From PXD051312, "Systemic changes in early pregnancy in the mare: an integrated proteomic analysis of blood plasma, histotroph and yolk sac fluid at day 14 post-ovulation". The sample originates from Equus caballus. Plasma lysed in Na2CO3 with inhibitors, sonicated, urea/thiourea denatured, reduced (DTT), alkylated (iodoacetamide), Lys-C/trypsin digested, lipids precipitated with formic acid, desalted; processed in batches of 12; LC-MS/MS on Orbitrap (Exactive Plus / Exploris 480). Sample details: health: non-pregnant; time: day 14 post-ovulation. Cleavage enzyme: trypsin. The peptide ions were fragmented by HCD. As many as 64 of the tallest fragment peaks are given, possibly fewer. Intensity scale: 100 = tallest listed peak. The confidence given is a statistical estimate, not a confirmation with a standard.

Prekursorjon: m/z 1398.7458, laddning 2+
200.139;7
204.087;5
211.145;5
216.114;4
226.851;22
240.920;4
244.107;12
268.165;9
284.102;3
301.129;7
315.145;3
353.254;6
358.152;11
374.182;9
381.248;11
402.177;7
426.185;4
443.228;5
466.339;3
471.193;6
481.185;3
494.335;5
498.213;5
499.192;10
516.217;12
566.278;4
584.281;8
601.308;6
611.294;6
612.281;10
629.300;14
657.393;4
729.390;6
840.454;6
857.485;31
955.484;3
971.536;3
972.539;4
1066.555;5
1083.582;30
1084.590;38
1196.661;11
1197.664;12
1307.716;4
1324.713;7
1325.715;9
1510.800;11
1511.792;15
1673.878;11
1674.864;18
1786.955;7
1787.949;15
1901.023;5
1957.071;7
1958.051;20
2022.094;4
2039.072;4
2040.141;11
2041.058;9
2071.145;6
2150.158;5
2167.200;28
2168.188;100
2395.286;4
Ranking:
1. SAGWNIPIGLLYWQ(deam)LPEPRESLQK	0.95
Elemental formula: C131H198N32O36 | Theoretical neutral mass: 2795.4647 Da | Mass error: +4.4 ppm | Intensity explained: 70% | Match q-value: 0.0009 | Observed mass: 2795.477 Da | Order taken from the database: S1-W4, P16-E17, P18-K24
Ion assignments: 2168.188 is y18 | 1084.590 is y18^2 | 857.485 is y7 | 1083.582 is y9 | 1958.051 is y16 | 1674.864 is y13 | 1787.949 is y14 | 1511.792 is y12 | 629.300 is b6 | 1197.664 is y10 isotope | 244.107 is int. GW | 516.217 is b5 | 381.248 is int. IPIG | 1196.661 is y10 | 358.152 is int. GWN | 612.281 is b6-17 | 499.192 is b5-17 | 268.165 is int. PIG | 374.182 is a4 | 1325.715 is y11 | 301.129 is int. WN | 402.177 is b4 | 2071.145 is y17 | 840.454 is y7-17 | 611.294 is b6-18 | 601.308 is a6 | 1901.023 is y15 | 2150.158 is y18-18 | 494.335 is int. PIGLL | 498.213 is b5-18 | 211.145 is int. IP | 1066.555 is y9-17 | 1307.716 is y11-18 | 216.114 is int. GW-28 | 2395.286 is y20 | 315.145 is int. AGW